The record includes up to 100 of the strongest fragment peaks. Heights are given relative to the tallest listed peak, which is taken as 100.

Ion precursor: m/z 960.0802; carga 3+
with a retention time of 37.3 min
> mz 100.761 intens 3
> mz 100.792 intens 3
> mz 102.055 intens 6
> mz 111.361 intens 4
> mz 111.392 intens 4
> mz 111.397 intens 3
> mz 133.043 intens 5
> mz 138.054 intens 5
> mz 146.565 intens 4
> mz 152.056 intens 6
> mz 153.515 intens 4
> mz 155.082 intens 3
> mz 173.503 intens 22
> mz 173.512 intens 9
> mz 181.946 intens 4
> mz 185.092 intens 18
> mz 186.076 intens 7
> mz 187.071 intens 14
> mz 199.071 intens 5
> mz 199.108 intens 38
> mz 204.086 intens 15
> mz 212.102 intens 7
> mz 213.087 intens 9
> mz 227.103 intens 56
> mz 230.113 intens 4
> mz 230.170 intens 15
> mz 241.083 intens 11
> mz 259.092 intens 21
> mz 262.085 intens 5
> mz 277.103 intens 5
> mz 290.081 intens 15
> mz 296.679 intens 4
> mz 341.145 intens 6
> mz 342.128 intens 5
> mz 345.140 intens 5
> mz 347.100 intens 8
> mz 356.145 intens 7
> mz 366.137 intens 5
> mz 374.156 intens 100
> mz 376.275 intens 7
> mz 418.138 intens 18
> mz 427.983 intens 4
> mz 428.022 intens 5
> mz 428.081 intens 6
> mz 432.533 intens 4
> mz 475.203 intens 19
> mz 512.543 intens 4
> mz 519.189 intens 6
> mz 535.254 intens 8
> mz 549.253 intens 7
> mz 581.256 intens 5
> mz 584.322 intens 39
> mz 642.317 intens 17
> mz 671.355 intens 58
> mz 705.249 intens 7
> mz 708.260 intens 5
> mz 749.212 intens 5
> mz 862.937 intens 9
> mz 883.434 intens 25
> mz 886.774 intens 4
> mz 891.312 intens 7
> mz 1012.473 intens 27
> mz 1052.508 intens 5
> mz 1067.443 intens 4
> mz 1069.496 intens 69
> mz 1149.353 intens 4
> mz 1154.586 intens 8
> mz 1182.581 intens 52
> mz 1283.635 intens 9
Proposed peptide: [+229.1629]-GPAESPDEGITTTEGEGEC[+57.0215]EQTPEE (good, 90%)
Formula: C113[13C]4H181N28[15N]O53S; Calculated monoisotopic mass: 2877.2185 Da; Mass error: +0.1 ppm; Protein's organism: Homo sapiens; Neutral mass: 2877.219 Da; Peptide ends: one end was not made by the enzyme; Stretches of unproven order: G1-E4, P6-D7, T12-Q21
Peak assignments: immonium E = 102.055; immonium C(cam) = 133.043; internal SP = 185.092; internal EG = 187.071; internal TP = 199.108; internal QT-H2O = 212.102; internal PD = 213.087; internal PE = 227.103; internal QT = 230.113; cleaved tag = 230.170; y2-H2O = 259.092; internal EC[+57.0215]-CO = 262.085; y2 = 277.103; internal EC[+57.0215] = 290.081; internal PDE = 342.128; internal GEC[+57.0215] = 347.100; y3-H2O = 356.145; y3 = 374.156; internal C[+57.0215]EQ = 418.138; y4 = 475.203; internal C[+57.0215]EQT = 519.189; b4 = 584.322; b5 = 671.355; b7 = 883.434; b8 = 1012.473; b9 = 1069.496; a10 = 1154.586; b10 = 1182.581; b11 = 1283.635

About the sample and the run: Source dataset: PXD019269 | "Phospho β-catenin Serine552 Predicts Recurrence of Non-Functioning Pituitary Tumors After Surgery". The sample material stems from Homo sapiens. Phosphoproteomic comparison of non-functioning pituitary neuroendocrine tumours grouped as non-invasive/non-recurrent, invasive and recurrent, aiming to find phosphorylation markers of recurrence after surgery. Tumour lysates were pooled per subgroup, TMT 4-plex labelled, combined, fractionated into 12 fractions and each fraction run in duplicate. Recorded for this sample: material: pituitary tumour tissue; clinical group: non-functioning pituitary tumour; extract: TiO2 phosphopeptide enrichment; tmt channels: non-invasive/non-recurrent (126), invasive (127, 129), recurrent (130); fraction: bRPLC fraction 9. Digestion enzyme: trypsin. Spectra were recorded on LTQ Orbitrap using HCD fragmentation.